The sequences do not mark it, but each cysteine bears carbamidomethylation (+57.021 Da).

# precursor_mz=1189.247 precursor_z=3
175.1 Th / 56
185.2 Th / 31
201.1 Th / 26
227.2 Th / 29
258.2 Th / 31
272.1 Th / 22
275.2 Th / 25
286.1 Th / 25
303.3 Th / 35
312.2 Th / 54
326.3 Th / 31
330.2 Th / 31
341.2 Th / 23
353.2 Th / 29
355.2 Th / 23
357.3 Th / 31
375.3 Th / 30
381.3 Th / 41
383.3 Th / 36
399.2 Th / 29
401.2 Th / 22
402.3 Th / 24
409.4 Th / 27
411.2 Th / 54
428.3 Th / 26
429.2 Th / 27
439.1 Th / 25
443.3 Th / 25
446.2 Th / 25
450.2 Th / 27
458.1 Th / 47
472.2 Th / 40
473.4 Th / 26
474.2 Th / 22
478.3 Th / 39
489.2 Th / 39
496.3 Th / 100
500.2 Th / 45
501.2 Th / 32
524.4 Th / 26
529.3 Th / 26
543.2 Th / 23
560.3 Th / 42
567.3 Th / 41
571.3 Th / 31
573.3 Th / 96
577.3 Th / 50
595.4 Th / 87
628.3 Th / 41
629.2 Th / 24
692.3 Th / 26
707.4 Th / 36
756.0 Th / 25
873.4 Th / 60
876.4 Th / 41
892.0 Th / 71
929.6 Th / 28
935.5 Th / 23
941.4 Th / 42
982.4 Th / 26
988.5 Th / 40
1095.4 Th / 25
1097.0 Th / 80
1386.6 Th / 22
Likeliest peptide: LIVLGGPAM(ox)NIGLGGGAASSM(ox)ASGQSDADLDFASVQR
Conf.: 90%
Other contenders: none
Modifications: oxidation on M9 and oxidation on M21
Theoretical neutral mass: 3564.7188 Da
Bond coverage: 11 of 36
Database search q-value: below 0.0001
Measured neutral mass: 3564.719 Da
Ions assigned: y1 at 175.1, b2 at 227.2, y2-NH3 at 286.1, y2 at 303.3, b3 at 326.3, y3 at 402.3, b5-H2O at 478.3, y4 at 489.2, b5 at 496.3, y5 at 560.3, y6 at 707.4, y8 at 935.5, b21-H2O++ at 941.4, b10 at 982.4

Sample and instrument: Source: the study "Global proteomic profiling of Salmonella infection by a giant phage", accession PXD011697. The sample is from Salmonella phage SPN3US. Conditions of this sample: material: cells; medium: M9CA medium with glucose. Peptides were produced with trypsin as the protease. The mass spectrometer was Orbitrap Fusion Lumos. Low-resolution MS/MS; allow 0.5 m/z on fragment masses.